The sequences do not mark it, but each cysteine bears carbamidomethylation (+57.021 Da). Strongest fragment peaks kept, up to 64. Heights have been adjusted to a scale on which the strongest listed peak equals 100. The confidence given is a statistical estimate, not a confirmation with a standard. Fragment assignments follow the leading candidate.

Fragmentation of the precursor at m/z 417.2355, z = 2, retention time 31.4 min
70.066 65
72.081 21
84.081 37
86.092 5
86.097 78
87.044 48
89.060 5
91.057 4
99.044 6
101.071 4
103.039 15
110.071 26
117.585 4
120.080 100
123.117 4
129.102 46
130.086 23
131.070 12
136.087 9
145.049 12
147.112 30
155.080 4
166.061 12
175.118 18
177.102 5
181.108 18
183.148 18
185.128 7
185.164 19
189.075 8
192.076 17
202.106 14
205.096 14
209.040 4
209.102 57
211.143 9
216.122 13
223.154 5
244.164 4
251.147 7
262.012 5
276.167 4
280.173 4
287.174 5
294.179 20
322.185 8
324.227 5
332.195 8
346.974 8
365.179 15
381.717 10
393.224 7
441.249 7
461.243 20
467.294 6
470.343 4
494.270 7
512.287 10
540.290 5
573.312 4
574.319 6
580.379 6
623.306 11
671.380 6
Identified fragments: {"84.081": "imm K-NH3", "86.097": "imm L/I", "110.071": "imm H", "120.080": "imm F", "129.102": "y1-H2O", "130.086": "y1-NH3", "147.112": "y1", "181.108": "a2", "209.102": "b2", "276.167": "y2-H2O", "294.179": "y2", "322.185": "b3", "332.195": "int IAF", "381.717": "y6^2+", "393.224": "b4", "441.249": "y3", "512.287": "y4", "540.290": "b5"}
Proposed sequence: AHIAFFK 0.99
Elemental formula: C42H60N10O8
Share of listed intensity explained: 49%
Source protein: Uncharacterized protein (NITMOv2_1130, A0A0K2G9B3)
Residues: 86-92
Organism: Nitrospira moscoviensis
Observed mass: 832.456 Da

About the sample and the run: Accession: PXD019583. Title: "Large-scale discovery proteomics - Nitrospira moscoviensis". The sample comes from Nitrospira moscoviensis. Conditions of this sample: run type: fraction series; strain: M-1; genome: NZ_CP011801.1; material: cells; medium: NOB mineral salts medium with nitrite; setting: membrane bioreactor, steady state; extract: soluble protein fraction, high pH reversed-phase fractionated; fraction: high pH fraction 6. Cleavage enzyme: trypsin. Instrument | Q Exactive.